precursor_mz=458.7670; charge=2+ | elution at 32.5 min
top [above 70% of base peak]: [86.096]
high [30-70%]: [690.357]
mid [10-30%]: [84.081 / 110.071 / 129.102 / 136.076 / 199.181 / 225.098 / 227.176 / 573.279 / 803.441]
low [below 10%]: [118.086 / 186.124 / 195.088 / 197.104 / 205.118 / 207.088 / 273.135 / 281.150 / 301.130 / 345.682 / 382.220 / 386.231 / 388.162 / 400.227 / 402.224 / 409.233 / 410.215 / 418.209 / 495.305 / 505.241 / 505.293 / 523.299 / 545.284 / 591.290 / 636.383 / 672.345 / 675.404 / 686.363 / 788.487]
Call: ILGKSHYV
Match confidence: 99%
Formula: C43H69N11O11 | Mass error: +1.8 ppm | Explained intensity: 80% | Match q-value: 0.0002 | Protein: 26S proteasome non-ATPase regulatory subunit 2 (PSMD2, Q13200) | Position in protein: 810-817 | Species: Homo sapiens | Observed mass: 915.519 Da
Assigned peaks: 118.086 -> y1, 281.150 -> y2, 418.209 -> y3, 505.241 -> y4, 690.357 -> y6, 345.682 -> y6++, 803.441 -> y7, 402.224 -> y7++, 227.176 -> b2, 636.383 -> b6, 400.227 -> b7++, 672.345 -> y6-H2O, 199.181 -> a2, 186.124 -> internal-GK, 197.104 -> internal-SH-CO, 207.088 -> internal-SH-H2O, 225.098 -> internal-SH, 273.135 -> internal-HY-CO, 301.130 -> internal-HY, 388.162 -> internal-SHY, 410.215 -> internal-GKSH, 84.081 -> K-NH3 immonium, 86.096 -> L/I immonium, 110.071 -> H immonium, 136.076 -> Y immonium

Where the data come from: The sample was prepared from Homo sapiens. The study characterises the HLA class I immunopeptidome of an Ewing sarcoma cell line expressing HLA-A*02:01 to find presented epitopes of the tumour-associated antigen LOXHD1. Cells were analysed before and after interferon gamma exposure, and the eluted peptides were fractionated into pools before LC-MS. The sample: run type: fraction series; strain: SK-N-MC expressing HLA-A*02:01; material: cells; health: Ewing sarcoma; treatment: interferon gamma; dose: 100 IU/mL; time: 24 h; extract: HLA class I peptides (bb7.2 immunoprecipitation); fraction: 4. Which protease was used? None; the peptides were measured undigested. Which instrument and fragmentation? Orbitrap Fusion and HCD.